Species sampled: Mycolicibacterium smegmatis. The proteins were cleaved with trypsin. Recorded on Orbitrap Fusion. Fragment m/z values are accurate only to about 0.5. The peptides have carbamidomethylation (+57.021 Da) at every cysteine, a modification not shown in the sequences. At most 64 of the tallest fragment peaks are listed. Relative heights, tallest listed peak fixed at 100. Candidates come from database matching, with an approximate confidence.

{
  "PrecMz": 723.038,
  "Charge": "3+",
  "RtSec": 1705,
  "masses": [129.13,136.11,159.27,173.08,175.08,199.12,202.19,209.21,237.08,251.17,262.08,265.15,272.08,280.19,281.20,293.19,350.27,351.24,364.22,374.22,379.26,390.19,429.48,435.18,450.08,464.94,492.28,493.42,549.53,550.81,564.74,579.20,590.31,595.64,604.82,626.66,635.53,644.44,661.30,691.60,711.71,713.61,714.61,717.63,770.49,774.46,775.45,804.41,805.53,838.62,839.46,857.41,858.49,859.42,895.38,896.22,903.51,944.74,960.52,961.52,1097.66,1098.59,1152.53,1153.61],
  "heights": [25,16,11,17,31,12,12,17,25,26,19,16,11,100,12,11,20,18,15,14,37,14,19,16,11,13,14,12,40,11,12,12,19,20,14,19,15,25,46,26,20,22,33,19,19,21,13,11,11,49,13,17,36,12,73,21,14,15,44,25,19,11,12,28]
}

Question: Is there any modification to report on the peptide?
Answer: No reportable modification.

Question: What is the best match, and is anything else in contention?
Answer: AAHVLHLAQEHGEIGTEAQR (secure, 99%)

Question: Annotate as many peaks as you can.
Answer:
175.08  y1
280.19  b3
374.22  y3
379.26  b4
492.28  b5
549.53  y10^2+
604.82  b11^2+ or y11-H2O^2+
661.30  y6
713.61  y13^2+
774.46  y7
775.45  y7 isotope
838.62  y15^2+
895.38  y16^2+
903.51  y8
944.74  y17^2+
960.52  y9
961.52  y9 isotope
1097.66  y10
1098.59  y10 isotope

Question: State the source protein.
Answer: Secreted protein (MSMEG_2112, A0QU82), residues 144 to 163 (shared; other genes: 1).